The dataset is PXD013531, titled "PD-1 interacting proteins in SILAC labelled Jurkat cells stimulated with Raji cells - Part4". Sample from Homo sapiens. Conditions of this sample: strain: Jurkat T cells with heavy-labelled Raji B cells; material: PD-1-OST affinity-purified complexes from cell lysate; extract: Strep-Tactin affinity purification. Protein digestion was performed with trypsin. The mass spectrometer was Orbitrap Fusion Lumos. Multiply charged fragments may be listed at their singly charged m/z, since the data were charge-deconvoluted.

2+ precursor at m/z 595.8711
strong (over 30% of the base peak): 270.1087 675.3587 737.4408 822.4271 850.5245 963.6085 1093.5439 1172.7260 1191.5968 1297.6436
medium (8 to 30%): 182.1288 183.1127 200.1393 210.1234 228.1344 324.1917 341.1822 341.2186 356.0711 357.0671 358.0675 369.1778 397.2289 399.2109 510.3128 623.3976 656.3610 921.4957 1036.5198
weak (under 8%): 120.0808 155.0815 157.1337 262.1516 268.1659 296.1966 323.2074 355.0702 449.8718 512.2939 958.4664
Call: QVIINLINQK(+8) (0.99)
PTMs: a heavy SILAC label on K10 | Chemical formula: C47[13C]6H95N13[15N]2O15 | Backbone bonds with an ion: 6 of 9 | Source protein: Phosphatidylinositol-3-phosphatase SAC1 (SACM1L, Q9NTJ5) | Species: Homo sapiens | Residues whose order the peaks leave open: Q1-V2, N8-K10
Explained peaks:
a2	200.1393
b2-H2O	210.1234
b2	228.1344
b3-H2O	323.2074
b3-NH3	324.1917
b3	341.2186
y3	397.2289
y4	510.3128
y5	623.3976
y6	737.4408
y7	850.5245
y8	963.6085